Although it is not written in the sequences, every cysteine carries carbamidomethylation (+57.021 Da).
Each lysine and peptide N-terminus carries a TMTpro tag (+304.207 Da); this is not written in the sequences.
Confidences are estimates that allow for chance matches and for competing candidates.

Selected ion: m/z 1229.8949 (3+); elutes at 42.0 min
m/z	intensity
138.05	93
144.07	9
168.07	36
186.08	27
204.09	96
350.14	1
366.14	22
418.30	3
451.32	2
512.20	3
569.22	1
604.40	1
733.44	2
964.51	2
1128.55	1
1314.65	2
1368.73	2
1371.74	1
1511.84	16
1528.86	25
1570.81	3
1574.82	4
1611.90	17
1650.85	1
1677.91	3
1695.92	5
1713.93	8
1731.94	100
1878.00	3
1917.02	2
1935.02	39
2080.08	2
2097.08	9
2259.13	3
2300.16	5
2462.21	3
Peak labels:
Y1	1731.94
HexNAc oxonium	204.09
HexNAc fragment oxonium	138.05
Y2	1935.02
HexNAc-2H2O oxonium	168.07
HexNAc-H2O oxonium	186.08
Y0	1528.86
HexHexNAc oxonium	366.14
Y3	2097.08
HexNAc fragment oxonium	144.07
Y1+Fuc	1878.00
Y4	2259.13
HexHexNAcFuc oxonium	512.20
b1	418.30
b4	733.44
y1	451.32
b6	964.51
b3	604.40
Best hit: LSVECANK plus an N-glycan near 2159 Da; its composition is open
P(correct): 0.90
Measured neutral mass: 3686.663 Da

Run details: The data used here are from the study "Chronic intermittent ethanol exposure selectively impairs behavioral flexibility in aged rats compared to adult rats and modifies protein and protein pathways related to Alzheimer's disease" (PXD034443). The sample is from Rattus norvegicus. The enzyme used for digestion was trypsin. Acquisition instrument: Q Exactive HF.